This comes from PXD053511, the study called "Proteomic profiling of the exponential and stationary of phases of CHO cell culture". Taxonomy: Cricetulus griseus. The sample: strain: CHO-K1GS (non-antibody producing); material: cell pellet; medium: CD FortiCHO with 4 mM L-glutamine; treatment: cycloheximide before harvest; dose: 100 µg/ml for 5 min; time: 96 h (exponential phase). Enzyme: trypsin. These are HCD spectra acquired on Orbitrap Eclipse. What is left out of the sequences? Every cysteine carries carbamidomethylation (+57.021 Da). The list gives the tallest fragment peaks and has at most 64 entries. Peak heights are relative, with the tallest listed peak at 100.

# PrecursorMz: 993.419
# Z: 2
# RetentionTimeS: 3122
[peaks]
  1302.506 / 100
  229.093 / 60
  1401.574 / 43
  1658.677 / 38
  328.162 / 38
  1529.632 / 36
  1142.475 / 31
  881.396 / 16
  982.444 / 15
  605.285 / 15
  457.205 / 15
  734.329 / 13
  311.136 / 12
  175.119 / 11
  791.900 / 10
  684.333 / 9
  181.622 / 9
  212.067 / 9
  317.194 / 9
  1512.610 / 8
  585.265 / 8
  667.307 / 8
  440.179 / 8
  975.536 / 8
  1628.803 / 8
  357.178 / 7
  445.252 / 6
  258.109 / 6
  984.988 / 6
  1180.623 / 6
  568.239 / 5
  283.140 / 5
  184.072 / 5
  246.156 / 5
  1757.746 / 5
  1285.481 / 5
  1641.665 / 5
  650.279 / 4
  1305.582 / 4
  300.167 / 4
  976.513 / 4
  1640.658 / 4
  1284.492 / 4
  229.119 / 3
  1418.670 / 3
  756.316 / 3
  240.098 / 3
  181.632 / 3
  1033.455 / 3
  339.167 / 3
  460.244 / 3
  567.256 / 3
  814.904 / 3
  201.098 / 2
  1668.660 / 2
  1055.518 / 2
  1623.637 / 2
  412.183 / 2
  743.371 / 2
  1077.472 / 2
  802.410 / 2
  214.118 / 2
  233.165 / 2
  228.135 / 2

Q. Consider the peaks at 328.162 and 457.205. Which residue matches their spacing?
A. The gap equals 129.043 and corresponds to glutamate (E), which has a residue mass of 129.043.

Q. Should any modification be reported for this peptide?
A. No modifications to list.

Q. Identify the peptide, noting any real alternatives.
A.
#1 NNVEQVCCTFECQAAR, probability 99%

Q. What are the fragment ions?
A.
y1	175.119
a2	201.098
b2-NH3	212.067
int(NV)	214.118
int(QV)	228.135
b2	229.093
int(VE)	229.119
int(EQ-H2O)	240.098
y2	246.156
int(EQ)	258.109
a3	300.167
b3-NH3	311.136
y3	317.194
b3	328.162
int(VEQ-H2O)	339.167
int(VEQ)	357.178
b4-NH3	440.179
y4	445.252
b4	457.205
b5-H2O	567.256
b5-NH3	568.239
b5	585.265
y5	605.285
b6-NH3	667.307
b6	684.333
y6	734.329
y12-H2O^2	756.316
y7	881.396
y8	982.444
y9	1142.475
y10-H2O	1284.492
y10-NH3	1285.481
y10	1302.506
y11	1401.574
y12-NH3	1512.610
y12	1529.632
y13-H2O	1640.658
y13-H2O M+1	1641.665
y13	1658.677
y14	1757.746

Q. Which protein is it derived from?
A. Collagen alpha-1(VI) chain (Col6a1, A0A9J7F868), residues 249 to 264; it is shared, with other genes numbering 2.

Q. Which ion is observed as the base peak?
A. The peak at m/z 1302.506 comes from y10, that is, the last 10 residues (CCTFECQAAR), charge 1+.

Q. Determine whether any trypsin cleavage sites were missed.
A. None were missed.

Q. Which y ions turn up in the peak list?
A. y1, y2, y3, y4, y5, y6, y7, y8, y9, y10, y11, y12, y13 and y14.